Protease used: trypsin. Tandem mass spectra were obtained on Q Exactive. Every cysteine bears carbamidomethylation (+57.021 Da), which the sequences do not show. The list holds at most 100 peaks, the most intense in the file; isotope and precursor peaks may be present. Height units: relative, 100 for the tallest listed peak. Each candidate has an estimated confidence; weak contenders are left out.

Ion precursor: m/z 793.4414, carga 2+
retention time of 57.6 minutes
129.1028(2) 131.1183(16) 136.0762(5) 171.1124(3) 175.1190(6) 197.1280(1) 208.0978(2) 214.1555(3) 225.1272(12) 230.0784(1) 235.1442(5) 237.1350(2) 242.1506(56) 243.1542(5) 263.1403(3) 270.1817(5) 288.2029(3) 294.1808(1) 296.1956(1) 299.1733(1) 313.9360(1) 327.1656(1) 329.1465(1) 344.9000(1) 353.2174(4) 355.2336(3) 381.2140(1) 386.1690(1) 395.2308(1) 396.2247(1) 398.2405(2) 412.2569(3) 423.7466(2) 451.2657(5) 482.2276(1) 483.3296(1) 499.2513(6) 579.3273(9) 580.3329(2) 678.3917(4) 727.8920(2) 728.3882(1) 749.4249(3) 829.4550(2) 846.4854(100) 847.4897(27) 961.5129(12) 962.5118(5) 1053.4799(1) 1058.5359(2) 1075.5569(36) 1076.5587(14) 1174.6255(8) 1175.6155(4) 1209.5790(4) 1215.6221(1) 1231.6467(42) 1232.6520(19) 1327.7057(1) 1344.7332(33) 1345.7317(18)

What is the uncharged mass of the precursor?
1584.868 Da, calculated as (m/z − 1.00728) × 2.

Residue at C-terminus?
R (arginine).

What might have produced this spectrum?
LQIGVNDPAVQYLR
Conf.: almost certain

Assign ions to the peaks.
Imm-Y 136.08, int. IG 171.11, y1+ 175.12, a2+ 214.16, b2-NH3+ 225.13, int. ND 230.08, b2+ 242.15, b2+ 13C 243.15, int. IGV 270.18, y2+ 288.20, int. QIG 299.17, int. VND 329.15, b3+ 355.23, int. GVND 386.17, b4-NH3+ 395.23, int. PAVQ 396.22, int. QIGV 398.24, b4+ 412.26, y7++ 423.75, y3+ 451.27, y4+ 579.33, y4+ 13C 580.33, y5+ 678.39, y13-H2O++ 727.89, y13-H2O++ 13C 728.39, y7-NH3+ 829.46, y7+ 846.49, y7+ 13C 847.49, y8+ 961.51, y8+ 13C 962.51, y9-NH3+ 1058.54, y9+ 1075.56, y9+ 13C 1076.56, y10+ 1174.63, y11+ 1231.65, y11+ 13C 1232.65, y12-NH3+ 1327.71, y12+ 1344.73, y12+ 13C 1345.73

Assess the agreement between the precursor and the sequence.
The m/z should be 793.4385 in theory, so the error is +3.7 ppm.

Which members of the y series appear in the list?
y1, y2, y3, y4, y5, y7, y8, y9, y10, y11 and y12.

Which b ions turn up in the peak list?
b2, b3 and b4.